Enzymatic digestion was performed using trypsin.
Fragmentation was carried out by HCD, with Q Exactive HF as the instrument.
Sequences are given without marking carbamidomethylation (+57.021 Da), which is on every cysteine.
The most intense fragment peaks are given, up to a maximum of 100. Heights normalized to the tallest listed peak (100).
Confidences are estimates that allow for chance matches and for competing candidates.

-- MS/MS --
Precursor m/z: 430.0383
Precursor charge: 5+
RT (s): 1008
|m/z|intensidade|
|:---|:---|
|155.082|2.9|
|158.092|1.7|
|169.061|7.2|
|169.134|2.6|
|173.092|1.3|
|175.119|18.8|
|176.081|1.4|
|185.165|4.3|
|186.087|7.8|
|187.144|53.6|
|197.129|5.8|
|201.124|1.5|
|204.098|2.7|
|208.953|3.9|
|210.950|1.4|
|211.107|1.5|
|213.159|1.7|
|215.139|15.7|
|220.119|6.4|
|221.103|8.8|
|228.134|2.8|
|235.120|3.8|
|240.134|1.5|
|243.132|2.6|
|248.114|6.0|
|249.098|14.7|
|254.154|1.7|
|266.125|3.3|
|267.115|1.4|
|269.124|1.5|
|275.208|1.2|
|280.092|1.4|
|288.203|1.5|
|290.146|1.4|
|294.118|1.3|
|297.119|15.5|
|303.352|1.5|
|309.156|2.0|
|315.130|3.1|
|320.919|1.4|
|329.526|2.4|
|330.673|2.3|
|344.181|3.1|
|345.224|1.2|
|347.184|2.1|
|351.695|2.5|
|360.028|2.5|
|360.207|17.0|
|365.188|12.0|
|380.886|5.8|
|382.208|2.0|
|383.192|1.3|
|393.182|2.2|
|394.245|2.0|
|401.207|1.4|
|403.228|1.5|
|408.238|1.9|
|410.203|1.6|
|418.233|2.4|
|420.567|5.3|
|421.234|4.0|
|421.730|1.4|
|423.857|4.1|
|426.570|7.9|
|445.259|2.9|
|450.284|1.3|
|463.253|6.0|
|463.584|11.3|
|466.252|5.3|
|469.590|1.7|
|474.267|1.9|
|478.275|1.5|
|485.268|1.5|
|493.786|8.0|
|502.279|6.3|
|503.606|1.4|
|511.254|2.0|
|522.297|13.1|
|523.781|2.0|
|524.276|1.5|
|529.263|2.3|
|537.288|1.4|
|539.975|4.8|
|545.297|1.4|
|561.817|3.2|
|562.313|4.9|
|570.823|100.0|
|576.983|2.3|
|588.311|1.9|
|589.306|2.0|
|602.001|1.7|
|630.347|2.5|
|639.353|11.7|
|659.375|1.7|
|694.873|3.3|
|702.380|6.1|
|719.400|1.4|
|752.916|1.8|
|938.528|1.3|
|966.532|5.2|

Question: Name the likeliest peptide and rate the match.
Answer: TLEGQLVQHPGPGIPRPGHR
Assignment confidence: 99%
Alternative assignments: none

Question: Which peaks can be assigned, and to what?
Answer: {"155.082": "PG internal", "158.092": "y(1)-NH3+", "175.119": "y(1)+", "185.165": "LV-CO internal", "186.087": "GQ internal", "187.144": "a(2)+", "197.129": "b(2)-H2O+", "213.159": "LV internal", "215.139": "b(2)+", "228.134": "VQ internal", "235.120": "HP internal", "243.132": "LE internal", "266.125": "QH internal", "297.119": "EGQ-H2O internal", "309.156": "PGPG internal", "315.130": "EGQ internal", "329.526": "y(9)+++", "344.181": "b(3)+", "351.695": "y(6)-NH3++", "360.207": "y(6)++", "380.886": "y(11)+++", "383.192": "b(4)-H2O+", "401.207": "b(4)+", "408.238": "y(7)-NH3++", "426.570": "y(12)+++", "445.259": "y(8)++", "466.252": "y(4)+", "478.275": "LVQH internal", "485.268": "y(9)-NH3++", "493.786": "y(9)++", "502.279": "y(14)+++", "511.254": "b(5)-H2O+", "522.297": "y(10)++", "529.263": "b(5)+", "539.975": "y(15)+++", "545.297": "PRPGH internal", "562.313": "y(11)-NH3++", "570.823": "y(11)++", "639.353": "y(12)++", "694.873": "y(13)-NH3++", "702.380": "y(6)-NH3+", "719.400": "y(6)+", "752.916": "y(14)++"}

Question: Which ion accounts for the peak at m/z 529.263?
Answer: m/z 529.263 is b(5)+: the first 5 residues (TLEGQ), charge 1+.

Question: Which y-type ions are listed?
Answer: y1, y4, y6, y8, y9, y10, y11, y12, y14 and y15.

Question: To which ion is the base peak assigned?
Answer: m/z 570.823, ion y(11)++, the last 11 residues (PGPGIPRPGHR), charge 2+.